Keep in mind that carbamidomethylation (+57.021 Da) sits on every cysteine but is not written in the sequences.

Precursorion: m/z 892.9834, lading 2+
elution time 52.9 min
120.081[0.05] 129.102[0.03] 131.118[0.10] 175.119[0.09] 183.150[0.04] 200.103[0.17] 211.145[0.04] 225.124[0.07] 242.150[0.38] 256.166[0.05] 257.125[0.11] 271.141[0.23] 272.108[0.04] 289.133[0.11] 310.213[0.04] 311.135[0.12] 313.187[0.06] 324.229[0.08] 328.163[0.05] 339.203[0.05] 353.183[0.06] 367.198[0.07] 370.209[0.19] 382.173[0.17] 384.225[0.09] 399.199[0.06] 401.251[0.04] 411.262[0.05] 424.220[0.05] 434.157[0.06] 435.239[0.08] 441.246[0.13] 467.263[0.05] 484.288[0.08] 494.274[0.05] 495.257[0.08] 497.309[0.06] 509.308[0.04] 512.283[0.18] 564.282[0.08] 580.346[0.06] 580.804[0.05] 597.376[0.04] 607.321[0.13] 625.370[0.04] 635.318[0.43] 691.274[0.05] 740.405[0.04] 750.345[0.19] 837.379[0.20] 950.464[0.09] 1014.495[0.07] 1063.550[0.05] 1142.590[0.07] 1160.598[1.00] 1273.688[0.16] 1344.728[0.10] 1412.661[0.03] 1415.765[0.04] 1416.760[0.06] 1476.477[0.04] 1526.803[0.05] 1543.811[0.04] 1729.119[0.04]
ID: LQQAALPLLSN(deam)AECKK
Reliability: very high
Other contenders: none in contention
PTMs: deamidation on N11
Molecular formula: C77H133N21O25S
Error: +1.1 ppm
Matched intensity: 77%
Backbone bonds with an ion: 12 of 15
Order not fixed by the main ion series: L1-Q2, C14-K16
Interpreted peaks: y10 1160.60, y5 635.32, b2 242.15, int QAA 271.14, y7 837.38, b3 370.21, y6 750.35, b5 512.28, int QA 200.10, y11 1273.69, b4 441.25, int CK 289.13, int QQ 257.13, y12 1344.73, int QAAL 384.23, y8 950.46, y4 564.28, int LPL 324.23, y3 435.24, a5 484.29, b5-NH3 495.26, y10-H2O 1142.59, b2-NH3 225.12, b3-NH3 353.18, y13 M+1 1416.76, int QQAA 399.20, int QQA 328.16, b5-H2O 494.27, y14-NH3 1526.80, y10 2+ 580.80, y9 1063.55, int AAL 256.17, b4-NH3 424.22, int PLLS 411.26, int LP 211.15, y13 1415.77, b6 625.37, a6 597.38, int LP-CO 183.15, y14 1543.81, y1-H2O 129.10

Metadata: Sample origin: Homo sapiens. The protease used was trypsin. Ion dissociation was performed by HCD.